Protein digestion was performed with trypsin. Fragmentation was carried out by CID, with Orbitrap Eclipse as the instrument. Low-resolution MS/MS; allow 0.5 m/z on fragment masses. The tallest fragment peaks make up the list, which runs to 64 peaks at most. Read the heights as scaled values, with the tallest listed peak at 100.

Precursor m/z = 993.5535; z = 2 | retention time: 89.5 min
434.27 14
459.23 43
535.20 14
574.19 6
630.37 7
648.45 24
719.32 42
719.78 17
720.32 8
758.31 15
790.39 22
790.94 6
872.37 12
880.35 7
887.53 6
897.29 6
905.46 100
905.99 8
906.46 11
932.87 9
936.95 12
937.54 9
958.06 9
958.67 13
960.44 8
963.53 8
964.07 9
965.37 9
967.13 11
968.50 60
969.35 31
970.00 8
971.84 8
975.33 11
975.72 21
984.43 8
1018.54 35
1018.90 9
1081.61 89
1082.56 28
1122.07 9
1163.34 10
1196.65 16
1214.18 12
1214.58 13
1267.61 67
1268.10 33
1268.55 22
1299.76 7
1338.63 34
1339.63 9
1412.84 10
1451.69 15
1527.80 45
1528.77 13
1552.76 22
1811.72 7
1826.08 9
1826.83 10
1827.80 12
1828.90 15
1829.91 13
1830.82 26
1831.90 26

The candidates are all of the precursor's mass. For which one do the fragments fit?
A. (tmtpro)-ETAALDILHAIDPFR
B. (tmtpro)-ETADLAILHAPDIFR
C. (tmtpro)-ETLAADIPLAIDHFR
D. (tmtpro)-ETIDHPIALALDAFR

Answer: C
Matches among the b and y ions: 14 for A, 13 for B, 22 for C and 8 for D.

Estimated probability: 99%
Peak annotations: 434.27 = b1, 459.23 = y3, 535.20 = b2, 574.19 = y4, 630.37 = b3-H2O, 648.45 = b3, 719.32 = b4, 758.31 = y6, 790.39 = b5, 887.53 = b6-H2O, 905.46 = b6, 968.50 = y8, 969.35 = y8 iso1, 984.43 = p-H2O²⁺, 1018.54 = b7, 1081.61 = y9, 1082.56 = y9 iso1, 1196.65 = y10, 1267.61 = y11, 1299.76 = b10, 1338.63 = y12, 1339.63 = y12 iso1, 1412.84 = b11, 1451.69 = y13, 1527.80 = b12, 1528.77 = b12 iso1, 1552.76 = y14